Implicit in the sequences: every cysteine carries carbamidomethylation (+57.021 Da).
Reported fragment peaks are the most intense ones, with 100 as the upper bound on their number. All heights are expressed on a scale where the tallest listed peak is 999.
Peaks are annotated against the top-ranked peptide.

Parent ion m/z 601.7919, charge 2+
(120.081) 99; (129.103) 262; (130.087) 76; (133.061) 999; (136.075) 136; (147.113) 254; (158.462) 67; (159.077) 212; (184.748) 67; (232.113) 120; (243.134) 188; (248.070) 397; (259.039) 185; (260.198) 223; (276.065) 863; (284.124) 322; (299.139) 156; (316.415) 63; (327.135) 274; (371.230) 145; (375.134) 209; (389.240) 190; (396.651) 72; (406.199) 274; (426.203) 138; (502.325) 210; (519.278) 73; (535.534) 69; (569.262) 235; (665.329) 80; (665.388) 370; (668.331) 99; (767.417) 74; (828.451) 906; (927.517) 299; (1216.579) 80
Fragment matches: 147.113 y1 +K; 260.198 y2 +I; 389.240 y3 +E; 502.325 y4 +L; 665.388 y5 +Y; 828.451 y6 +Y; 927.517 y7 +V; 276.065 b2 +DC; 375.134 b3 +V; 129.103 y1-H2O; 130.087 y1-NH3; 371.230 y3-H2O; 248.070 a2; 243.134 internal-LE; 299.139 internal-YY-CO; 327.135 internal-YY; 406.199 internal-YLE; 426.203 internal-VYY; 519.278 internal-YLEI; 569.262 internal-YYLE; 136.075 immonium Y
Peptide: DCVYYLEIK (prob. 0.99)
Modifications: only the fixed ones
Monoisotopic mass: 1201.5689 Da
Mass error: +0.3 ppm
Share of listed intensity explained: 69%
Bonds covered: 7 of 8
Neutral mass: 1201.569 Da
Order not fixed by the main ion series: D1-C2

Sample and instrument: enzyme=Asp-N. MS instrument: Orbitrap Exploris 480 | fragmentation: HCD.